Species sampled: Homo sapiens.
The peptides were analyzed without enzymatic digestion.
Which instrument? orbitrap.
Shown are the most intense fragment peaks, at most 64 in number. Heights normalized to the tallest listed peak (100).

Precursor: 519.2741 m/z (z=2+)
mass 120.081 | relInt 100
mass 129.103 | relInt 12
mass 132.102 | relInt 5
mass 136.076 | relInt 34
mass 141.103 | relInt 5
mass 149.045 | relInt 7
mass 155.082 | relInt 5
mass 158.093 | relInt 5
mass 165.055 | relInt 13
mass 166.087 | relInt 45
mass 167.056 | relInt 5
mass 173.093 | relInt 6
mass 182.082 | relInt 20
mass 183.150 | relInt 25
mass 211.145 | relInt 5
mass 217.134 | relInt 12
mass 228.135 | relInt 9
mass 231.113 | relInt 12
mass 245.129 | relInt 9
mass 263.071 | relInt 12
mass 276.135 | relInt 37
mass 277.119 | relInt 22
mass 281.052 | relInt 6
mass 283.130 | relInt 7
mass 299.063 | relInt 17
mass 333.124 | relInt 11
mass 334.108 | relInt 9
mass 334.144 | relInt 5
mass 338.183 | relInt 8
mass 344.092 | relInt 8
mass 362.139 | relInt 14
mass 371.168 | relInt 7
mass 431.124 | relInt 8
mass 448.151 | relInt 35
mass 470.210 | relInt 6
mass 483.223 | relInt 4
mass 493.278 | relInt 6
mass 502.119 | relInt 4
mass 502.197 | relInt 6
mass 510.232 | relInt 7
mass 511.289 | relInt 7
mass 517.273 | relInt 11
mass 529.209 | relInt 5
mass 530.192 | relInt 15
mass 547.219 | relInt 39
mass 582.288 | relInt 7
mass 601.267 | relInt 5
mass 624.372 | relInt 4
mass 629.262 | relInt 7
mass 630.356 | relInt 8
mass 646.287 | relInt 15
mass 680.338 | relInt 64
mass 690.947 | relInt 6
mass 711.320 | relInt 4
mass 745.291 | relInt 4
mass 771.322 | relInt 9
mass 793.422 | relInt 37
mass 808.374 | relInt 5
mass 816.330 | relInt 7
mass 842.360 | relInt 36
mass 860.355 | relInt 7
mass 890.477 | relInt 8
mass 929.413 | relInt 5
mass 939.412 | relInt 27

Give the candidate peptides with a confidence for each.
FPIGIGDRY (very strong)

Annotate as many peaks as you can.
  120.081 imm. F
  136.076 imm. Y
  182.082 y1
  217.134 a2
  228.135 internal GIG
  245.129 b2
  338.183 y2
  510.232 y4
  680.338 y6
  793.422 y7
  890.477 y8

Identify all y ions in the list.
y1, y2, y4, y6, y7 and y8.

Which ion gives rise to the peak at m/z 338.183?
The peak at m/z 338.183 is assigned to y2, which represents the last 2 residues (RY), charge 1+.

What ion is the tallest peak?
The peak at m/z 120.081 belongs to imm. F, i.e. the immonium ion of phenylalanine.